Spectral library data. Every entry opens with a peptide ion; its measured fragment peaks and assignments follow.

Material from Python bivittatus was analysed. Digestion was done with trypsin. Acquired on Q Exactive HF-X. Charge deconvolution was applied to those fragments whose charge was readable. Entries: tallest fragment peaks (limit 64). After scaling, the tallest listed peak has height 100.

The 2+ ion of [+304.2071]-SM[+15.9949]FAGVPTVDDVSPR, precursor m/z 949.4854
175.119,4 y1
230.170,5
232.177,2
233.180,4
255.145,8 y2-17
272.171,6 y2
305.214,4 whole tag
342.177,4 y3-17
359.203,4 y3
364.251,5 a1
392.246,10 b1
447.289,2
451.319,1
458.272,36 y4
475.283,4 b2-64
528.229,4 internal PTVDD
539.281,2 b2
548.372,3
568.341,11
573.299,26 y5
622.352,5 b3-64
686.350,3 b3
688.325,2 y6
693.388,6 b4-64
750.410,10 b5-64
757.387,2 b4
787.394,3 y7
814.408,7 b5
821.483,6
849.478,20 b6-64
871.415,2 y8-17
885.482,4 a6
913.477,12 b6
940.494,2
983.478,3
985.494,29 y9
1084.564,3 y10
1141.584,11 y11
1212.621,9 y12
1261.676,3 b10-64
1359.690,8 y13
1376.701,4 b11-64
1416.709,4
1440.703,2 b11
1442.727,7 y14-64
1529.760,4
1601.793,3
1604.808,3
1642.808,2
1655.809,7
1658.818,5
1672.828,50
1675.839,40
1701.819,4
1720.811,3
1736.827,10
1740.834,3
1742.856,2
1743.842,2
1789.936,3
1815.953,5
1833.964,100
1882.935,4
1897.956,24 p
Confidence in the match: high, 99%

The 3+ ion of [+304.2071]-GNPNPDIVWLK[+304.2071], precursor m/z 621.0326
110.072,9
136.076,3
159.092,35 immonium W
167.081,4
170.060,4
175.119,3
183.149,6
185.092,4 internal PD-28
211.144,4
212.103,17 internal NP
213.087,54 internal PD
230.170,8
233.180,4
235.119,3
255.149,4
272.174,6
280.165,5
286.155,5 internal VW
287.169,2
298.176,9
305.214,9 whole tag
323.225,5
326.171,18 internal PDI
362.236,7 b1
364.251,3
379.262,2
388.288,4
397.244,3
404.283,5
424.183,4 internal PNPD
431.257,2
448.283,4 a2
450.316,3
451.320,82 y1
475.319,3
476.236,3
476.279,73 b2
504.231,4
522.242,4
532.341,5
550.236,10
564.294,7
564.404,62 y2
573.332,3 b3
590.358,2
625.326,8
633.389,3
642.352,36
659.379,12 a4
661.384,25
670.347,14 b4-17
687.374,100 b4
733.456,7 y3-17
750.483,44 y3
829.474,7
849.551,15 y4
882.427,30 b6-17
899.454,58 b6
967.516,6
995.511,5 b7-17
1012.538,16 b7
1094.577,2 b8-17
1111.606,13 b8
1297.684,4 b9
Confidence in the match: high, 99%

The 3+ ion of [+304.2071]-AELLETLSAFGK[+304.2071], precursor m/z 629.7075
120.081,19 immonium F
136.076,2
159.077,2 internal SA
167.081,2
183.113,6 internal LS-18
185.092,2
187.144,7 internal TL-28
191.118,3
195.077,8
201.123,2 internal LS
205.097,1 internal FG
213.087,14 internal ET-18
215.139,4 internal TL
230.170,7
231.098,3 internal ET
233.180,2
243.134,6 internal EL
254.150,2
280.166,2
284.160,22 internal TLS-18
302.171,2 internal TLS
305.214,6 whole tag
326.171,9
328.208,4 y3^2+
376.251,5 b1
377.182,1
388.288,3
395.193,4
413.203,3
451.320,24 y1
505.294,20 b2
507.338,2
508.342,83 y2
532.324,2
562.352,2
590.383,4 a3
600.369,2 b3-18
617.375,3
618.378,100 b3
654.408,1
655.410,61 y3
703.468,3 a4
713.451,2 b4-18
726.447,19 y4
730.460,2
731.462,95 b4
785.393,3
813.479,24 y5
832.510,2 a5
860.505,82 b5
915.547,4
917.520,3
926.561,2 y6
933.558,2 a6
943.542,54 b6-18
948.459,1
961.552,40 b6
1028.630,6
1056.626,5 b7-18
1125.647,10
1143.658,7 b8-18
1161.668,3 b8
1186.700,2
1728.930,1
Confidence in the match: high, 99%